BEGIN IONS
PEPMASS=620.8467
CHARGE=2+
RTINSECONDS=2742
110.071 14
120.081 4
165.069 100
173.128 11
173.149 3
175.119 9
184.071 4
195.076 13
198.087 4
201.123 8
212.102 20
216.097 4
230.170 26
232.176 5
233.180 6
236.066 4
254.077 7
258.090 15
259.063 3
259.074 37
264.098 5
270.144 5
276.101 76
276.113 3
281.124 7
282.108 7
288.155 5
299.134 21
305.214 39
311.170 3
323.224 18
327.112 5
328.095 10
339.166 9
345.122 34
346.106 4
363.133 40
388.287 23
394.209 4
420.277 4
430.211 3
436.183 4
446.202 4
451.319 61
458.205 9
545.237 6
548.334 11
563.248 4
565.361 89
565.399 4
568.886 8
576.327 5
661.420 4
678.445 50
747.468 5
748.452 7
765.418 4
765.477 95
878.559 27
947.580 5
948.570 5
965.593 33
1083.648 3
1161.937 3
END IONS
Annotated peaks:
- 451.319: y_1
- 565.361: y_2
- 678.445: y_3
- 765.477: y_4
- 878.559: y_5
- 965.593: y_6
- 276.101: b_2
- 363.133: b_3
- 563.248: b_5
- 548.334: y_2-17
- 661.420: y_3-17
- 747.468: y_4-18
- 748.452: y_4-17
- 947.580: y_6-18
- 948.570: y_6-17
- 212.102: b_2-64
- 258.090: b_2-18
- 259.074: b_2-17
- 299.134: b_3-64
- 345.122: b_3-18
- 346.106: b_3-17
- 458.205: b_4-18
- 545.237: b_5-18
- 173.128: internal SL-28
- 198.087: internal QS-18
- 201.123: internal SL
- 216.097: internal QS
- 270.144: internal SLS-18
- 288.155: internal SLS
- 305.214: intact tag
First choice: M[Oxidation]QSLSLNK[TMTpro] 0.99
Mods: oxidation on M1 and a TMTpro tag on K8 | Chemical formula: C46[13C]7H94N12[15N]2O17S | Share of listed intensity explained: 69% | Bonds covered: 6 of 7 | Protein: 28 kDa heat- and acid-stable phosphoprotein (PDAP1, Q13442) | Protein positions: 174-181 | Residues the ladder does not order: M1-Q2

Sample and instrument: Derived from Homo sapiens. Peptides were produced with trypsin as the protease. Data were collected with HCD fragmentation on Orbitrap Exploris 480.